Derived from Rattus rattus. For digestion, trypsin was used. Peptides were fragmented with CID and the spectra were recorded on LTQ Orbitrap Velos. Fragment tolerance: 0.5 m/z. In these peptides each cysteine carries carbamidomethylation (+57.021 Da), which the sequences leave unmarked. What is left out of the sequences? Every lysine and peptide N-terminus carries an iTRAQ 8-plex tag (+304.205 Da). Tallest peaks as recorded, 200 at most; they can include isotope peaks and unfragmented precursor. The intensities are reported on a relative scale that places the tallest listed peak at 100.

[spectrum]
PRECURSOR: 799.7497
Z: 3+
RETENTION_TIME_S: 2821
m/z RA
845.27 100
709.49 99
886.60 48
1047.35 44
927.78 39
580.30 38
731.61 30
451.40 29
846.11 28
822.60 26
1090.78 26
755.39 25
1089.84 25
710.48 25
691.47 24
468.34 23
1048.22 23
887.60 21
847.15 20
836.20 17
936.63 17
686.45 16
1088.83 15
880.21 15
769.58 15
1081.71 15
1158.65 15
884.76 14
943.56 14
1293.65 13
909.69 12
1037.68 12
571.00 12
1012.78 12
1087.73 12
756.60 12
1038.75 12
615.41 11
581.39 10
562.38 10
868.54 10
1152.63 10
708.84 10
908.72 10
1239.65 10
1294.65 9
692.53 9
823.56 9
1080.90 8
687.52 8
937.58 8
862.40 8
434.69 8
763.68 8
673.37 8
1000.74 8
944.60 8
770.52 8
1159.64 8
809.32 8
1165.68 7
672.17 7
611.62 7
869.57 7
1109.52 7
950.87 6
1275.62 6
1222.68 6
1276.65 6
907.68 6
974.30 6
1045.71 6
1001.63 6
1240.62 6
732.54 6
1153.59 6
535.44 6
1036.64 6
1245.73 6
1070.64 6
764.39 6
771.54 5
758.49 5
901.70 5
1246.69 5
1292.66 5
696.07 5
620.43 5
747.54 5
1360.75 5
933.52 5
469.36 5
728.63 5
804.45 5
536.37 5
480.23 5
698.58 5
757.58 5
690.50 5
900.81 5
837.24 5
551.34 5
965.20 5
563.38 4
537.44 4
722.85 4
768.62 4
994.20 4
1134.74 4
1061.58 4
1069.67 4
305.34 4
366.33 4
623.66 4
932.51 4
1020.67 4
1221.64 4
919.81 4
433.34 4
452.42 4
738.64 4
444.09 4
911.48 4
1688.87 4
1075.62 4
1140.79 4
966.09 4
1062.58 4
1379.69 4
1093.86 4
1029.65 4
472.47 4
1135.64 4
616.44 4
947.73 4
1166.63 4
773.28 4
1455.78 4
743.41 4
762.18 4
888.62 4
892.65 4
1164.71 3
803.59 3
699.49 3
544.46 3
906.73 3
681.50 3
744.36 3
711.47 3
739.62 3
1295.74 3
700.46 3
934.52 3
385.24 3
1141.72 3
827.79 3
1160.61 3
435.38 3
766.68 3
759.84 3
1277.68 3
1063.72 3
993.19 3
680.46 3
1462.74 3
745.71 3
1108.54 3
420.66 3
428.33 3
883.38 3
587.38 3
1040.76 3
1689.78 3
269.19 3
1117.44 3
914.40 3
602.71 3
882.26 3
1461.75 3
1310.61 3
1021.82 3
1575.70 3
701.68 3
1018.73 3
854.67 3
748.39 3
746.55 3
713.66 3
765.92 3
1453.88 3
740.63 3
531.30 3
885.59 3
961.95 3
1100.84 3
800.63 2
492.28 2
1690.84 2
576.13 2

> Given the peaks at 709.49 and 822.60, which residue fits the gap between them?
Taking the difference yields 113.11, in agreement with leucine or isoleucine (L/I), residue mass 113.08.

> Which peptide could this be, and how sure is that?
  YFATVGGSASDTNIEEK 0.99

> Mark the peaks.
ion	m/z
y1	451.40
y1 M+1	452.42
b1	468.34
b1 M+1	469.36
y2-18	562.38
b9-18^2+	571.00
y2 or b9^2+	580.30
a2	587.38
b2	615.41
b2 M+1	616.44
b3	686.45
b3 M+1	687.52
y3-18	691.47
y3-18 M+1	692.53
y3	709.49
y3 M+1	710.48
b12^2+	731.61
b4-18	769.58
b4-18 M+1	770.52
y4	822.60
y4 M+1	823.56
b14-18^2+	836.20
b14^2+	845.27
b5-18	868.54
b5-18 M+1	869.57
b5	886.60
b5 M+1	887.60
b15^2+	909.69
y5	936.63
y5 M+1	937.58
b6	943.56
b6 M+1	944.60
y6	1037.68
b8	1087.73
y7	1152.63
y7 M+1	1153.59
b9	1158.65
b9 M+1	1159.64
y8	1239.65
y8 M+1	1240.62
b10	1245.73
b10 M+1	1246.69
b11	1360.75
b12	1461.75
b12 M+1	1462.74
b14	1688.87
b14 M+1	1689.78

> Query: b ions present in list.
b1, b2, b3, b5, b6, b8, b9, b10, b11, b12, b14 and b15.

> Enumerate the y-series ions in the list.
y1, y3, y4, y5, y6, y7 and y8.